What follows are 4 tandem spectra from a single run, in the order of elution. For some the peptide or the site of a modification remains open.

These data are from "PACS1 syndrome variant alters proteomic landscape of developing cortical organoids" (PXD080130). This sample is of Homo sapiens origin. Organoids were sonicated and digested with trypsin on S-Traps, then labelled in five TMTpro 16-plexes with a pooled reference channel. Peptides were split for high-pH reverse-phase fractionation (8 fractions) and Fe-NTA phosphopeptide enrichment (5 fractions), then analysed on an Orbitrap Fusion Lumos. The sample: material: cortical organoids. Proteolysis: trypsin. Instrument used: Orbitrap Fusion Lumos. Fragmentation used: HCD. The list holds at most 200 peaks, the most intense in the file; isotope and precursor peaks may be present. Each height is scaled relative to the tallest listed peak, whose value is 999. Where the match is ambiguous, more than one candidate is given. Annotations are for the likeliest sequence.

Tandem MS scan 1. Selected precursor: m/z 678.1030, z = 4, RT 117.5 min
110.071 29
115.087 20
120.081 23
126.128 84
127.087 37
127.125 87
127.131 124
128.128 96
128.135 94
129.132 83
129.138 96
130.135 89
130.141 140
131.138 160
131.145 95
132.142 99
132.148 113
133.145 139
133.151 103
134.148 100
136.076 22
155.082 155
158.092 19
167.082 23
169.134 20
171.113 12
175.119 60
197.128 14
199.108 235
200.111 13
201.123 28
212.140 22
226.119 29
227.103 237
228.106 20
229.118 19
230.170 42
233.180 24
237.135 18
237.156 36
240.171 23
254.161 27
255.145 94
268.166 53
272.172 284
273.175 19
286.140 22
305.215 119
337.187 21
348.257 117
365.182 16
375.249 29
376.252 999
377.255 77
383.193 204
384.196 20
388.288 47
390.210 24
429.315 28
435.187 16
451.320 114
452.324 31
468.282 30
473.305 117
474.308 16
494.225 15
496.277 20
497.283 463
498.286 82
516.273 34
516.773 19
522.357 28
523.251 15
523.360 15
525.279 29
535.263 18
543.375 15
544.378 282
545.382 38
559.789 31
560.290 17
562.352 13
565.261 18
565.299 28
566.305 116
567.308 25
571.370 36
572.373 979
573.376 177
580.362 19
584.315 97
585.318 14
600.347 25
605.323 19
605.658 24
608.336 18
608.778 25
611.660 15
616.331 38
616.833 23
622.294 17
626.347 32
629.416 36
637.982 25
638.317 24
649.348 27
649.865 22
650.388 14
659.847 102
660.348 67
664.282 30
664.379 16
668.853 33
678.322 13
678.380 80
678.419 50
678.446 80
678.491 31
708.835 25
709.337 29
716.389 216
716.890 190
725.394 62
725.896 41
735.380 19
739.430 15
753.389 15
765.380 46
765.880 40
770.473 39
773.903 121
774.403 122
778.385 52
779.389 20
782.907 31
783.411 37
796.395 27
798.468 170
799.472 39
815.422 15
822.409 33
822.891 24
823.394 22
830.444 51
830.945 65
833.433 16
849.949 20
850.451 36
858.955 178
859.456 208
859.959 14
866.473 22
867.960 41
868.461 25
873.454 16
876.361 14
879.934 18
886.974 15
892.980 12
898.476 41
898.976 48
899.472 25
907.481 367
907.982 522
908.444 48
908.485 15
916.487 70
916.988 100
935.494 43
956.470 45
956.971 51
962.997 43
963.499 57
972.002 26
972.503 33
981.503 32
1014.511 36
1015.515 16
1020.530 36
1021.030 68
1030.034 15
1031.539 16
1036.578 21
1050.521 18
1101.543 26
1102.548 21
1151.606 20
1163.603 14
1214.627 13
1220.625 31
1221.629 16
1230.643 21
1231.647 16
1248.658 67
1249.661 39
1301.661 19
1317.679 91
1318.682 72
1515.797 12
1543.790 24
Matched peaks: 126.128 = reporter; 127.087 = internal-PG-CO; 127.125 = reporter; 127.131 = reporter; 128.128 = reporter; 128.135 = reporter; 129.132 = reporter; 129.138 = reporter; 130.135 = reporter; 130.141 = reporter; 131.138 = reporter; 131.145 = reporter; 132.142 = reporter; 132.148 = reporter; 133.145 = reporter; 133.151 = reporter; 134.148 = reporter; 155.082 = internal-PG; 158.092 = y1-NH3; 169.134 = internal-PV-CO; 171.113 = internal-GL; 175.119 = y1; 197.128 = internal-PV; 199.108 = internal-PE-CO; 200.111 = internal-PE-CO isotope; 201.123 = internal-LS; 226.119 = internal-PQ; 227.103 = internal-PE; 228.106 = internal-PE isotope; 229.118 = internal-LD; 254.161 = y2-H2O; 255.145 = y2-NH3; 268.166 = internal-PGL; 272.172 = y2; 273.175 = y2 isotope; 286.140 = internal-GLD; 305.215 = whole tag; 348.257 = a1; 376.252 = b1; 377.255 = b1 isotope; 383.193 = internal-PGLD; 384.196 = internal-PGLD isotope; 473.305 = b2; 474.308 = b2 isotope; 496.277 = internal-PGLDL; 497.283 = y4; 498.286 = y4 isotope; 516.273 = y9-H3PO4++; 516.773 = y9-H3PO4++ isotope; 535.263 = y19++++; 544.378 = a3; 545.382 = a3 isotope; 559.789 = y10-H3PO4++; 560.290 = y10-H3PO4++ isotope; 565.261 = y9++; 566.305 = y5-H3PO4; 567.308 = y5-H3PO4 isotope; 572.373 = b3; 573.376 = b3 isotope; 608.778 = y10++; 616.331 = y11-H3PO4++; 616.833 = y11-H3PO4++ isotope; 637.982 = y17+++; 638.317 = y17+++ isotope; 659.847 = y12-H3PO4++; 660.348 = y12-H3PO4++ isotope; 664.282 = y5; 708.835 = y12++; 709.337 = y12++ isotope; 716.389 = y13-H3PO4++; 716.890 = y13-H3PO4++ isotope; 765.380 = y13++; 765.880 = y13++ isotope; 770.473 = a5; 773.903 = y14-H3PO4++; 774.403 = y14-H3PO4++ isotope; 778.385 = y7-H3PO4; 779.389 = y7-H3PO4 isotope; 798.468 = b5; 799.472 = b5 isotope; 822.891 = y14++; 823.394 = y14++ isotope; 830.444 = y15-H3PO4++; 830.945 = y15-H3PO4++ isotope; 858.955 = y16-H3PO4++; 859.456 = y16-H3PO4++ isotope; 859.959 = y16-H3PO4++ 2nd isotope; 876.361 = y7; 907.481 = y17-H3PO4++; 907.982 = y17-H3PO4++ isotope; 908.485 = y17-H3PO4++ 2nd isotope; 956.470 = y17++; 956.971 = y17++ isotope; 972.002 = y18-H3PO4++; 972.503 = y18-H3PO4++ isotope; 1020.530 = y19-H3PO4++; 1021.030 = y19-H3PO4++ isotope; 1031.539 = y9-H3PO4
Call: (+304.21)-APVPEPGLDLSLSPRPDS(+79.97)PQPR
P(correct): 50%
Lower-ranked matches: (+304.21)-APVPEPGLDLSLS(+79.97)PRPDSPQPR 50%
The fragments leave the site open.

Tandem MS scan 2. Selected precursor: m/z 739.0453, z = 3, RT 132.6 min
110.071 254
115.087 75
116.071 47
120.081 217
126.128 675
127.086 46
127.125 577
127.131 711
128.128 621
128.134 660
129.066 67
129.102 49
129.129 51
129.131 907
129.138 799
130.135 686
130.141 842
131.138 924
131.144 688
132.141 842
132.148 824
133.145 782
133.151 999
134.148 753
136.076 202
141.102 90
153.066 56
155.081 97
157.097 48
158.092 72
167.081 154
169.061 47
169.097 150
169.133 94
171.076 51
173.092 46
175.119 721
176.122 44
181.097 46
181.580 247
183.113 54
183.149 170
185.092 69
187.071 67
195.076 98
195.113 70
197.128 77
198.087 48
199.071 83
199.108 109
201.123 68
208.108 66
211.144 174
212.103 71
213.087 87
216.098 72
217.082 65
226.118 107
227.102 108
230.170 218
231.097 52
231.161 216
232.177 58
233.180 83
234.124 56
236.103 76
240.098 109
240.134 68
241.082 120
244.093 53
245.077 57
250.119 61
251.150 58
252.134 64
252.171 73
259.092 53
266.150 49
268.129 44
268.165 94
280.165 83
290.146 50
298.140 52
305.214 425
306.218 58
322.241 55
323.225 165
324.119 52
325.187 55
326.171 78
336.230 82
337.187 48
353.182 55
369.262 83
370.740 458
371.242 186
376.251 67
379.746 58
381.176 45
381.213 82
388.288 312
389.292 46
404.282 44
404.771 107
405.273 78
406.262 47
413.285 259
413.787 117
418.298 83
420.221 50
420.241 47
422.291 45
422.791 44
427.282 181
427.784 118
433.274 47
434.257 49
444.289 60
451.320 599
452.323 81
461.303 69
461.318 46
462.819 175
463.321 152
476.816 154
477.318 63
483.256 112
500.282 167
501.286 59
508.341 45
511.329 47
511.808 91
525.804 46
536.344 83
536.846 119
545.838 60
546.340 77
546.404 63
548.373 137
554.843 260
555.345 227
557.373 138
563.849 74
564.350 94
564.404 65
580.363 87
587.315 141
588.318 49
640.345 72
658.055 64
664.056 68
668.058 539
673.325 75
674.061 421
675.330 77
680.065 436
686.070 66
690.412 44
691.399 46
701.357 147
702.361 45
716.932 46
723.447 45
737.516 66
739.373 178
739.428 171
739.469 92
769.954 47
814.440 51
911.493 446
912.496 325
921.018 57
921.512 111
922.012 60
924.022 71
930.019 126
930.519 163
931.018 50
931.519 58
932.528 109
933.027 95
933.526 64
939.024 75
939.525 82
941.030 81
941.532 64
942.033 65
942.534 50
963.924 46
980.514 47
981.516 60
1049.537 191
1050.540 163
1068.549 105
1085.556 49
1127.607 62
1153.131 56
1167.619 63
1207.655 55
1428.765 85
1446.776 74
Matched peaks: 126.128 = reporter; 127.125 = reporter; 127.131 = reporter; 128.128 = reporter; 128.134 = reporter; 129.129 = reporter; 129.131 = reporter; 129.138 = reporter; 130.135 = reporter; 130.141 = reporter; 131.138 = reporter; 131.144 = reporter; 132.141 = reporter; 132.148 = reporter; 133.145 = reporter; 133.151 = reporter; 134.148 = reporter; 158.092 = y1-NH3; 175.119 = y1; 176.122 = y1 isotope; 231.161 = b1++; 290.146 = y2; 305.214 = whole tag; 306.218 = whole tag isotope; 325.187 = internal-PLN; 326.171 = internal-PLD; 336.230 = b3++; 370.740 = b4-H3PO4++; 371.242 = b4-H3PO4++ isotope; 427.282 = b5-H3PO4++; 427.784 = b5-H3PO4++ isotope; 461.318 = b1; 476.816 = b6-H3PO4++; 477.318 = b6-H3PO4++ isotope; 483.256 = y4-NH3; 500.282 = y4; 501.286 = y4 isotope; 525.804 = b6++; 546.404 = a2; 557.373 = b2-NH3; 587.315 = y5; 588.318 = y5 isotope; 701.357 = y6; 702.361 = y6 isotope; 814.440 = y7; 911.493 = y8; 912.496 = y8 isotope; 980.514 = y9-H3PO4
Call: (+304.21)-RIPS(+79.97)IVSS(+79.97)PLNSPLDR
P(correct): 80%
Lower-ranked matches: (+304.21)-RIPS(+79.97)IVS(+79.97)SPLNSPLDR 20%
The fragments leave the site open.

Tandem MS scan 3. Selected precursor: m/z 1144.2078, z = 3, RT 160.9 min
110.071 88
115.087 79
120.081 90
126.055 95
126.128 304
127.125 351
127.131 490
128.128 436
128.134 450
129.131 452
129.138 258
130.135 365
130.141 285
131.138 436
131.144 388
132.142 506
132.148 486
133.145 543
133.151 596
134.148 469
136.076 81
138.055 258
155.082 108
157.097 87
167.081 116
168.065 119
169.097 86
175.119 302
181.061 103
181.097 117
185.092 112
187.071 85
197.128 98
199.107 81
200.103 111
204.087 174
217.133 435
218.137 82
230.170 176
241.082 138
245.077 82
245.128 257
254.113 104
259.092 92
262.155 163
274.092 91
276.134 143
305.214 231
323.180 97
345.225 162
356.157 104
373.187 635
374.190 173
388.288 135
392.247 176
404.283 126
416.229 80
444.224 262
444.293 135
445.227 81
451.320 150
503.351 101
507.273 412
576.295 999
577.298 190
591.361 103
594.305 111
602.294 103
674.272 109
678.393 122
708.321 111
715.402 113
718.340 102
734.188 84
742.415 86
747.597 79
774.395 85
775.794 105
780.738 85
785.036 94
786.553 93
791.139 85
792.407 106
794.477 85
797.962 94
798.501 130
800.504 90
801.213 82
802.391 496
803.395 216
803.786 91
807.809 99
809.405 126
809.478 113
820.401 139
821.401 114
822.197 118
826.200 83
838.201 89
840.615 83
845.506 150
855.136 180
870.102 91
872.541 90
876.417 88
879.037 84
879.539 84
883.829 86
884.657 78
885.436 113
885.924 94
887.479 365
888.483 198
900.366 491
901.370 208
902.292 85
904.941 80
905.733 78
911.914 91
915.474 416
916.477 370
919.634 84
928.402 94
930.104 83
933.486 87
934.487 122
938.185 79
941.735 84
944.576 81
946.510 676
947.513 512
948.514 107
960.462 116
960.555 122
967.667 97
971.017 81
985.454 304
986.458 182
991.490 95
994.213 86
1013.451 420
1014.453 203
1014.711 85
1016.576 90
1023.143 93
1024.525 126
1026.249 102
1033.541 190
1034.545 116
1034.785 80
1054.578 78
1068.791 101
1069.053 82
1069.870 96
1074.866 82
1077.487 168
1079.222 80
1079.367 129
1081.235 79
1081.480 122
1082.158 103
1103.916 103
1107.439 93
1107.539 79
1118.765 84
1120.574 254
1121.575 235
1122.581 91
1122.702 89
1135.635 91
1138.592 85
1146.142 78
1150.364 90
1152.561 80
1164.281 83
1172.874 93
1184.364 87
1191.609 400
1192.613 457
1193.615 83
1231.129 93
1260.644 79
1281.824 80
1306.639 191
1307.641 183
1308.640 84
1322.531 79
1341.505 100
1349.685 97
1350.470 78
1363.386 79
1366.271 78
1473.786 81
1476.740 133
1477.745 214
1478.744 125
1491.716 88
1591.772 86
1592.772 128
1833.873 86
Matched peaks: 120.081 = immonium F; 126.128 = reporter; 127.125 = reporter; 127.131 = reporter; 128.128 = reporter; 128.134 = reporter; 129.131 = reporter; 129.138 = reporter; 130.135 = reporter; 130.141 = reporter; 131.138 = reporter; 131.144 = reporter; 132.142 = reporter; 132.148 = reporter; 133.145 = reporter; 133.151 = reporter; 134.148 = reporter; 175.119 = y1; 200.103 = internal-AAG; 305.214 = whole tag; 345.225 = y3; 356.157 = internal-SPGN; 373.187 = internal-PFQ; 374.190 = internal-PFQ isotope; 392.247 = b1; 416.229 = y8-H2O++; 444.224 = internal-PFQA; 444.293 = y4; 445.227 = internal-PFQA isotope; 507.273 = b2; 576.295 = b3-H3PO4; 577.298 = b3-H3PO4 isotope; 591.361 = y5; 602.294 = internal-PGNSFV; 674.272 = b3; 678.393 = y6; 802.391 = b5-H3PO4; 803.395 = b5-H3PO4 isotope; 900.366 = b5; 901.370 = b5 isotope; 915.474 = b6-H3PO4; 916.477 = b6-H3PO4 isotope; 946.510 = y9; 947.513 = y9 isotope; 948.514 = y9 2nd isotope; 985.454 = a6; 986.458 = a6 isotope; 1013.451 = b6; 1014.453 = b6 isotope; 1033.541 = y10; 1034.545 = y10 isotope; 1120.574 = y11; 1121.575 = y11 isotope; 1122.581 = y11 2nd isotope; 1191.609 = y12; 1192.613 = y12 isotope; 1193.615 = y12 2nd isotope; 1306.639 = y13; 1307.641 = y13 isotope; 1308.640 = y13 2nd isotope; 1476.740 = y15; 1477.745 = y15 isotope; 1478.744 = y15 2nd isotope; 1591.772 = y16; 1592.772 = y16 isotope
Call: (+304.21)-SDS(+79.97)PEIPFQAAAGPSDGLDASSPGNSFVGLR
P(correct): 99%

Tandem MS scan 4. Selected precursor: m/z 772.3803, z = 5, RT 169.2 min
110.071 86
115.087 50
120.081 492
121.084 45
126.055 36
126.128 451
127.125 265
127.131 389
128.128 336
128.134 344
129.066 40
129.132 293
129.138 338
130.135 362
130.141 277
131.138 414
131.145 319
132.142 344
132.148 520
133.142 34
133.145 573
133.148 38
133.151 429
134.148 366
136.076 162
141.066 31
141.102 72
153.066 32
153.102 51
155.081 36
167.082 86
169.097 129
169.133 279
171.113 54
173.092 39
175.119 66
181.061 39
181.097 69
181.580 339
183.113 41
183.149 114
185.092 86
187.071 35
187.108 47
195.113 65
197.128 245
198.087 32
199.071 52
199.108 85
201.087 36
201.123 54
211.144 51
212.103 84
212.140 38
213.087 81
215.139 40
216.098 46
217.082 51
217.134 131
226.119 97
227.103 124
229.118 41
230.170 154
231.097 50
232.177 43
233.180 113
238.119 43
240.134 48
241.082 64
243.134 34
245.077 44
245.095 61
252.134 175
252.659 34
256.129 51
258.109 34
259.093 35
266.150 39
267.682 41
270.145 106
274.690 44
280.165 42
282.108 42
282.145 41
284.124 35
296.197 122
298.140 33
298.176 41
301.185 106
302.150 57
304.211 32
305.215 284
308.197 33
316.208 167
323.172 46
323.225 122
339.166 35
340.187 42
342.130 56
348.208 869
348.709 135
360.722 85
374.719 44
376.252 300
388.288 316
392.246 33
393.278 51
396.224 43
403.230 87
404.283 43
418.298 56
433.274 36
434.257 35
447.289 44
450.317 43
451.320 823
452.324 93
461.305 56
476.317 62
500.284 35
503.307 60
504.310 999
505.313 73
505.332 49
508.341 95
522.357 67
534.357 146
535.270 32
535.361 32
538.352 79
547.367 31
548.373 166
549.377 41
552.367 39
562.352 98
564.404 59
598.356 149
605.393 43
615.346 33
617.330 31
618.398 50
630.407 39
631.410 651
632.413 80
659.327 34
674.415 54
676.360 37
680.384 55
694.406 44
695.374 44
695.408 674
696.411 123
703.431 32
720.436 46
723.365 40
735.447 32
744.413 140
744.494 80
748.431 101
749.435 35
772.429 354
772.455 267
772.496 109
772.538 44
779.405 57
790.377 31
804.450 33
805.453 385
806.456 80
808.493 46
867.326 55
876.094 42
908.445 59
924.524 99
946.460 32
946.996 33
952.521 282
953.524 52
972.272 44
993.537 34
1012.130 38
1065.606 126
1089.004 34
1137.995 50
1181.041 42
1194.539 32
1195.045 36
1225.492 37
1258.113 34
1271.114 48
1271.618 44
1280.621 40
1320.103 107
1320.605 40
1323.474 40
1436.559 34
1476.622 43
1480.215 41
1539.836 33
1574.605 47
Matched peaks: 120.081 = immonium F; 121.084 = immonium F isotope; 126.128 = reporter; 127.125 = reporter; 127.131 = reporter; 128.128 = reporter; 128.134 = reporter; 129.132 = reporter; 129.138 = reporter; 130.135 = reporter; 130.141 = reporter; 131.138 = reporter; 131.145 = reporter; 132.142 = reporter; 132.148 = reporter; 133.142 = reporter; 133.145 = reporter; 133.148 = reporter; 133.151 = reporter; 134.148 = reporter; 296.197 = internal-PVV; 302.150 = internal-PFG; 305.215 = whole tag; 316.208 = y3-CH4SO++; 348.208 = y3++; 348.709 = y3++ isotope; 376.252 = b1; 451.320 = y1; 452.324 = y1 isotope; 476.317 = a2; 504.310 = b2; 505.313 = b2 isotope; 534.357 = y2-CH4SO; 535.361 = y2-CH4SO isotope; 598.356 = y2; 631.410 = y3-CH4SO; 632.413 = y3-CH4SO isotope; 695.408 = y3; 696.411 = y3 isotope; 720.436 = a4; 744.494 = y4-CH4SO; 748.431 = b4; 749.435 = b4 isotope; 805.453 = b5; 806.456 = b5 isotope; 808.493 = y4; 924.524 = a6; 952.521 = b6; 953.524 = b6 isotope; 1065.606 = b7; 1137.995 = b17-H2O++; 1194.539 = b18-H2O++; 1195.045 = b18-H2O++ isotope
Call: (+304.21)-AQPFGFIDS(+79.97)DTDAEEERIPAT(+79.97)PVVIPM(+15.99)K(+304.21)
P(correct): 35%
Lower-ranked matches: (+304.21)-AQPFGFIDS(+79.97)DT(+79.97)DAEEERIPATPVVIPM(+15.99)K(+304.21) 30%; (+304.21)-AQPFGFIDSDT(+79.97)DAEEERIPAT(+79.97)PVVIPM(+15.99)K(+304.21) 20%
The fragments leave the site open.